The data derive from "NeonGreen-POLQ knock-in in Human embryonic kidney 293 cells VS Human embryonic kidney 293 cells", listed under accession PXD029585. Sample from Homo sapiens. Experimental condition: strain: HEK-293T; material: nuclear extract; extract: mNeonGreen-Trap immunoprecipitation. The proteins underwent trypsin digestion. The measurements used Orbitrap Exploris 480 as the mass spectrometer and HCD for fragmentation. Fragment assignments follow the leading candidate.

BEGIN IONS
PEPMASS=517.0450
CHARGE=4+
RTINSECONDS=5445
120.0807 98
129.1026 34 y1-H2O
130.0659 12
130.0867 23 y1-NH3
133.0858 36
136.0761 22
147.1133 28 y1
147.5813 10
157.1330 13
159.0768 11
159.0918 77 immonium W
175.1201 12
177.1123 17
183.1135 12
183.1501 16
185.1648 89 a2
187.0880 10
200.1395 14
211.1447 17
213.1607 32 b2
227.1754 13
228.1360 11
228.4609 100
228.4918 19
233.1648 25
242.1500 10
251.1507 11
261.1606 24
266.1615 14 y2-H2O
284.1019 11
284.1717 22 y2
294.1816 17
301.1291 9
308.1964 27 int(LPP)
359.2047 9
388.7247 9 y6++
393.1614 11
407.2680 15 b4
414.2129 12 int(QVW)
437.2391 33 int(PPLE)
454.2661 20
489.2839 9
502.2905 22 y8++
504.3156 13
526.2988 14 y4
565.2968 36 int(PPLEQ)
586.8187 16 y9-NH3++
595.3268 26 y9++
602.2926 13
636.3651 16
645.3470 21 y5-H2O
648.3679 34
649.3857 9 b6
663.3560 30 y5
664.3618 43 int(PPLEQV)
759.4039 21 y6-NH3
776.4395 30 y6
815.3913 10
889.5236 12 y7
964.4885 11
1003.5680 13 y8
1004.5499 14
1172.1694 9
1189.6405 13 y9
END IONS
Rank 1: VLPPLEQVWNLLHLEHK
Assignment confidence: firm
PTMs: none
Formula: C98H153N25O24
Monoisotopic mass: 2064.1520 Da
Error: -0.5 ppm
Intensity explained: 50%
Backbone bonds with an ion: 11 of 16
From protein: Lysine-specific demethylase 6B (KDM6B, O15054)
Organism: Homo sapiens
Precursor neutral mass: 2064.151 Da
Order not shown by the fragments: V1-L2, L5-E6, Q7-V8, L14-E15